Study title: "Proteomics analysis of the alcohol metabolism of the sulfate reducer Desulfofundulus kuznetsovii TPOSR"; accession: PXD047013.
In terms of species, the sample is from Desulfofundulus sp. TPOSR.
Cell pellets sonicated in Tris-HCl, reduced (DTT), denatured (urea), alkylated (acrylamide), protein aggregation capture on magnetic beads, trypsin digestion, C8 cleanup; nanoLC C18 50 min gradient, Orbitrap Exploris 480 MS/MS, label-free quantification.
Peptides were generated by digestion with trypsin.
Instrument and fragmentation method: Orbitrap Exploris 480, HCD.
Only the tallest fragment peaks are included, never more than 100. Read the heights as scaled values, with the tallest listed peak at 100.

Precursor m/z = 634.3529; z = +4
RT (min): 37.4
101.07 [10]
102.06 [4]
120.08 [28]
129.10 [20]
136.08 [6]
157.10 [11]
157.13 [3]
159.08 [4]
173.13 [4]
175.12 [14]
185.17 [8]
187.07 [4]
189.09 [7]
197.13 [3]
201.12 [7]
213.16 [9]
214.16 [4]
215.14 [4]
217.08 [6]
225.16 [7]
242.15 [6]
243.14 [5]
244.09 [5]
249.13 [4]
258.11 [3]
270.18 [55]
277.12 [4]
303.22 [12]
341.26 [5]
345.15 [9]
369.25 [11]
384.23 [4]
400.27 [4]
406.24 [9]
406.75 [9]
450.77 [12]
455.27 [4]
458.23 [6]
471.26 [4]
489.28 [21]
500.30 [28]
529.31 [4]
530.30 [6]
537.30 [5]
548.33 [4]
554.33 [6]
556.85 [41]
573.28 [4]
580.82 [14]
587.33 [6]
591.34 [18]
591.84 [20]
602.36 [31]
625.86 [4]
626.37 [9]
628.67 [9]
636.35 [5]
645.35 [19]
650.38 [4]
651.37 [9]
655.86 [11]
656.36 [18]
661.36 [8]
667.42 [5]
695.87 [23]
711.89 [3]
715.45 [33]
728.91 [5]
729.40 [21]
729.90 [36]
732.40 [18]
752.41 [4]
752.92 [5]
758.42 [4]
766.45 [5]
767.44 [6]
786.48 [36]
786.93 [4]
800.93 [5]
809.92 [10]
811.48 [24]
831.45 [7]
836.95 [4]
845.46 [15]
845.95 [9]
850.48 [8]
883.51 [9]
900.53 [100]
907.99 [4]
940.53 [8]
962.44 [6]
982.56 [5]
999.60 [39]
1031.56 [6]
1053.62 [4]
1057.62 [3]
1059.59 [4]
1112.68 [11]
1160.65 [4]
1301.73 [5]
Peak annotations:
- y1 +R, 175.12
- y5, 587.33
- y10, 1059.59
- y10^2, 530.30
- y11 +T, 1160.65
- y11^2, 580.82
- y12^2 +E, 645.35
- y13^2 +T, 695.87
- y14^2 +L, 752.41
- y15^2 +D, 809.92
- b2 +VP, 197.13
- b6, 661.36
- b7 +A, 732.40
- b10 +IAD, 1031.56
- y7-17, 811.48
- y7-17^2, 406.24
- y12-18^2, 636.35
- y15-18^2, 800.93
- b14-18^2, 729.40
- p^3, 845.46
- Imm-E, 102.06
- y7-17^2+i, 406.75
- y14^2+i, 752.92
Sequences that fit:
  VPHLVDAIADLTETGSSLKANNLR (90%)
Chemical formula: C109H184N32O37
Theoretical neutral mass: 2533.3500 Da
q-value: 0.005
From protein: ATP phosphoribosyltransferase (hisG, A0A6N7ITV0)
Position in protein: 150-173
Precursor neutral mass: 2533.382 Da
Order not shown by the fragments: V1-P2, H3-D6, I8-A9, G15-K19, A20-L23